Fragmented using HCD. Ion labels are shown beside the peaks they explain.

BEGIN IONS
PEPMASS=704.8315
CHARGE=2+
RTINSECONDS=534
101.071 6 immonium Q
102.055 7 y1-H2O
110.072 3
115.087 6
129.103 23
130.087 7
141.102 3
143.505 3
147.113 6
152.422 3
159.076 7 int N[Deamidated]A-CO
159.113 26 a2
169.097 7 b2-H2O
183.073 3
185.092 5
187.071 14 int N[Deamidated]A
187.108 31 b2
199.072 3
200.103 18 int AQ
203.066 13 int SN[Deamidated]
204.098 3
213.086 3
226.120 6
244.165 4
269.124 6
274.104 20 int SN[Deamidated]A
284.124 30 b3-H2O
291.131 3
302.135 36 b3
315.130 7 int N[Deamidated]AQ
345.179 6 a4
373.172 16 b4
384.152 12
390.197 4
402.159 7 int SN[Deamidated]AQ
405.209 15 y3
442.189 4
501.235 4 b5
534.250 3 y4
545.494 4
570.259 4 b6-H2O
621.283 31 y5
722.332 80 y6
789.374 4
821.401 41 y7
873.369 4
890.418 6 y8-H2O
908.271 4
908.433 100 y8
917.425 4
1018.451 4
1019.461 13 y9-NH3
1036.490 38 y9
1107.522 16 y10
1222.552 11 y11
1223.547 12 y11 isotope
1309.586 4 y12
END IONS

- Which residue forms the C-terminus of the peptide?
  That is threonine (T).

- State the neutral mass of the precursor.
  First m/z − 1.00728, then × 2: 1407.648 Da.

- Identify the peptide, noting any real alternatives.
  - VSN[Deamidated]AQSVTSERET (99%)

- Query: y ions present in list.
  y3, y4, y5, y6, y7, y8, y9, y10, y11 and y12.

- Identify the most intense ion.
  You are looking at y8 at m/z 908.433, which corresponds to the last 8 residues (SVTSERET), charge 1+.

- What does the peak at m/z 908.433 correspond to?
  The signal at m/z 908.433 corresponds to y8, namely the last 8 residues (SVTSERET), charge 1+.

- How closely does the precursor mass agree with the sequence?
  Theory gives m/z 704.8312; the error is then +0.5 ppm.